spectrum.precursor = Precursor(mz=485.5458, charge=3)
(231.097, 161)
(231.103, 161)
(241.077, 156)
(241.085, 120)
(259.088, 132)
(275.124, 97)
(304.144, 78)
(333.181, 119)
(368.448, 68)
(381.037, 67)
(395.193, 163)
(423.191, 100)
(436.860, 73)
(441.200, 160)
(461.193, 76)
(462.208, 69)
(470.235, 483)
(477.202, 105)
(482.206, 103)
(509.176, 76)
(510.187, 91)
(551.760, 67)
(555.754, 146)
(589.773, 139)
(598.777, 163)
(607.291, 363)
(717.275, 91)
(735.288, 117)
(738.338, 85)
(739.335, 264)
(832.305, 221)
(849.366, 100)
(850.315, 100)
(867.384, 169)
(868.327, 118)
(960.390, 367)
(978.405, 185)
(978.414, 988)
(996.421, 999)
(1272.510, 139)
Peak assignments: 231.10 = a2, 241.09 = b2-H2O, 259.09 = b2, 275.12 = HH internal, 333.18 = y3, 441.20 = b4-H2O, 461.19 = HHAD internal, 470.24 = y4, 477.20 = MHHA internal, 589.77 = y10-H2O++, 598.78 = y10++, 607.29 = y5, 738.34 = y6, 849.37 = y7-H2O, 867.38 = y7, 978.41 = y8-H2O, 996.42 = y8
Peptide call: EESIEEMHHADK, probability 99%
Theoretical neutral mass: 1453.6144 Da; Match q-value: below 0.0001; Protein match: Bacterioferritin (bfr, F8WJU0); Location: 46-57; Species: Brucella abortus

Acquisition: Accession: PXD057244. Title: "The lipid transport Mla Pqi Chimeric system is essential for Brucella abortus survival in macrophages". The biological source of the sample is Brucella abortus. Conditions of this sample: material: cell lysate; extract: Strep-tag affinity pull-down of MpcA (MagStrep XT beads). The proteins were cleaved with trypsin. MS instrument: timsTOF Pro.